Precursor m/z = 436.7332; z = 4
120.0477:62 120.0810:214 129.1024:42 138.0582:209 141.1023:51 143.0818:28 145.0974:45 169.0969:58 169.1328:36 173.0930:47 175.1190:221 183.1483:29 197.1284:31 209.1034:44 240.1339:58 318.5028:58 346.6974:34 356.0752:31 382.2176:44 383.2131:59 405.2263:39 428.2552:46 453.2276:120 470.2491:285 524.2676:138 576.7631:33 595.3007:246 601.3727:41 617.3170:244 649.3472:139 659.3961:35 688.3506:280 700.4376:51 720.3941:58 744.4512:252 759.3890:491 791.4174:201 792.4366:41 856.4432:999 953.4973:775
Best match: AAMLHAPVPPAAFSAHR (99%)
Mods: none; Precursor error: -0.1 ppm; Share of listed intensity explained: 79%; Bonds covered: 11 of 16; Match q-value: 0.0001; Protein: DNA helicase (LOC113503603, A0A7E5WL95); Protein positions: 945-961; Observed mass: 1742.904 Da
Fragment matches: y1 = 175.1190, y3 = 383.2131, y4 = 470.2491, y5 = 617.3170, y6 = 688.3506, y7 = 759.3890, y8 = 856.4432, y9 = 953.4973, y9^3 = 318.5028, b2 = 143.0818, b5 = 524.2676, b6 = 595.3007, b8 = 791.4174, y4-17 = 453.2276, int AP-28 = 141.1023, int AP = 169.0969, int PV-28 = 169.1328, int PV = 197.1284, int HA = 209.1034, int PAA = 240.1339, int HAPV = 405.2263, immonium F = 120.0810

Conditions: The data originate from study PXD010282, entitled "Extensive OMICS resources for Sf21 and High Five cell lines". Species listed for the study: Spodoptera frugiperda and Trichoplusia ni. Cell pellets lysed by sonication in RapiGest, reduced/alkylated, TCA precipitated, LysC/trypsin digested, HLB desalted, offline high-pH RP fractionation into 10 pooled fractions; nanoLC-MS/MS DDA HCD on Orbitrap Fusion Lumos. Conditions of this sample: strain: High Five; material: cells; extract: tryptic peptides, high pH reversed-phase prefractionated; method: MaxQuant Andromeda peak list, HCD FTMS. Proteolytic enzyme: trypsin. Where isotope peaks gave a fragment's charge, it was converted to its singly charged m/z.